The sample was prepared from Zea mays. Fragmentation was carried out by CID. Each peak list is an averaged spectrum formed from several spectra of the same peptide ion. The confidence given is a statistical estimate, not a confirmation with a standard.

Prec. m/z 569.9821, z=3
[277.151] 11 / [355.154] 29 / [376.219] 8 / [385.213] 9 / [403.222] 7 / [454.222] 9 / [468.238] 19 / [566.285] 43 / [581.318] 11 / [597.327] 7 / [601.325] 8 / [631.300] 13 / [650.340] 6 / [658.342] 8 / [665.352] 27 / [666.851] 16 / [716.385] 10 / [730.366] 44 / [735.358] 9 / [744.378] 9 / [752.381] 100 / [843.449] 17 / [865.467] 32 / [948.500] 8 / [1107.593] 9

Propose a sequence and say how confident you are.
{"LYVPQELISVYQQK": "very strong"}

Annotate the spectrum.
403.222 is y3, 566.285 is y4, 665.352 is y5, 752.381 is y6, 865.467 is y7, 1107.593 is y9, 666.851 is y11^2, 716.385 is y12^2, 277.151 is b2, 376.219 is b3, 601.325 is b5, 730.366 is b6, 843.449 is b7, 385.213 is y3-H2O, 735.358 is y6-NH3, 658.342 is y11-NH3^2, 355.154 is int PQE, 454.222 is int VPQE, 468.238 is int PQEL, 581.318 is int PQELI